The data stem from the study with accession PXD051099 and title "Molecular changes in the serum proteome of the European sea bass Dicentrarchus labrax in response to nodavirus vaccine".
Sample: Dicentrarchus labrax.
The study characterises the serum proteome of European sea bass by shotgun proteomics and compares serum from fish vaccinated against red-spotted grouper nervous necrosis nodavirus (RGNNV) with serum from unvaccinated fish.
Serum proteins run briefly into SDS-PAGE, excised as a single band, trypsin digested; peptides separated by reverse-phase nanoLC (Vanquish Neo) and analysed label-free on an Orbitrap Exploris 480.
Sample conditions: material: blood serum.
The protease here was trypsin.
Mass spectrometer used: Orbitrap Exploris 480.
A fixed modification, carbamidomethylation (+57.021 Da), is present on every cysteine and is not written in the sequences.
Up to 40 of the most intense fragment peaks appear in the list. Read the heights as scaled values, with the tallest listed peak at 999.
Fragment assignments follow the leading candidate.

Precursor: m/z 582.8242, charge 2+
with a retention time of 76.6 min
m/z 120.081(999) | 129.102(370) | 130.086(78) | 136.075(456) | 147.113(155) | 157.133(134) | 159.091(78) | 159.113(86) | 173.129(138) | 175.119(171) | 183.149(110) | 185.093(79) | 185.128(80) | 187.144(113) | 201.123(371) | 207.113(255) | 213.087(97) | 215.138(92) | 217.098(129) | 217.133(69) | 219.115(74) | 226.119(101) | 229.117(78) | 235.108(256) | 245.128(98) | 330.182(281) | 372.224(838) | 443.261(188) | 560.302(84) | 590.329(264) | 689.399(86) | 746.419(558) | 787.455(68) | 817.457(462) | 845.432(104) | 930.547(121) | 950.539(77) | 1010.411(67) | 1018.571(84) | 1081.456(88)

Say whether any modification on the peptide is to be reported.
No.

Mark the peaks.
120.08 F immonium | 129.10 y1-H2O | 130.09 y1-NH3 | 147.11 y1 | 157.13 int LA-CO | 185.13 int LA | 201.12 y2-NH3 | 207.11 a2 | 217.10 b2-H2O | 219.12 int FA | 226.12 int APG | 235.11 b2 | 330.18 b3-H2O | 372.22 y4 | 443.26 y5 | 590.33 y6 | 689.40 y7 | 746.42 y8 | 817.46 y9 | 930.55 y10

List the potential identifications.
1) FSLAGVFAPGAK [99%]

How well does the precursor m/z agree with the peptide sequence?
Error 0.0 ppm vs. calculated m/z 582.8242.

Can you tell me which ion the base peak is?
m/z 120.081 = F immonium; the immonium ion of phenylalanine.

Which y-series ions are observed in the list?
y1, y4, y5, y6, y7, y8, y9 and y10.

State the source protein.
Apolipoprotein Ba (apoba, A0A8C4DSJ0), residues 835 to 846.